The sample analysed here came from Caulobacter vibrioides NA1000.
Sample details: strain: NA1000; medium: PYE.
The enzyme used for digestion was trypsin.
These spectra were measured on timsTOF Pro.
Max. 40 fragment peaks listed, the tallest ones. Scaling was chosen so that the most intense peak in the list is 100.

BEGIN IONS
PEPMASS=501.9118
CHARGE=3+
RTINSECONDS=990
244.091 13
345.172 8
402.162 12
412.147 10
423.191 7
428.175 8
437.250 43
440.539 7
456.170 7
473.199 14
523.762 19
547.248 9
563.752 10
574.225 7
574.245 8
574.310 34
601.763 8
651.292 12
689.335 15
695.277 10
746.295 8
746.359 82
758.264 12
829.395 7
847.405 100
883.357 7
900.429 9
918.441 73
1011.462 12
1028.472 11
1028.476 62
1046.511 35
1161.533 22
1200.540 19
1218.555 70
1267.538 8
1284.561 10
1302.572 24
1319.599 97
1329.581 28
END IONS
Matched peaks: 437.250: y3+ | 574.310: y4+ | 689.335: y5+ | 345.172: y5++ | 746.359: y6+ | 847.405: y7+ | 918.441: y8+ | 1046.511: y9+ | 523.762: y9++ | 1161.533: y10+ | 1218.555: y11+ | 1319.599: y12+ | 440.539: y12+++ | 829.395: y7-H2O+ | 900.429: y8-H2O+ | 1028.476: y9-H2O+ | 1200.540: y11-H2O+ | 1302.572: y12-NH3+ | 651.292: y12-H2O++ | 244.091: int DQ | 402.162: int TGDQ
Possible identities:
- ALTGDQATGDHYVR	almost certain
PTMs: none | Formula: C63H98N20O23 | Cleavages seen: 10 of 13 | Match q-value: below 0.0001 | Organism: Caulobacter vibrioides | Measured neutral mass: 1502.714 Da | Stretches of unproven order: A1-L2, Y12-R14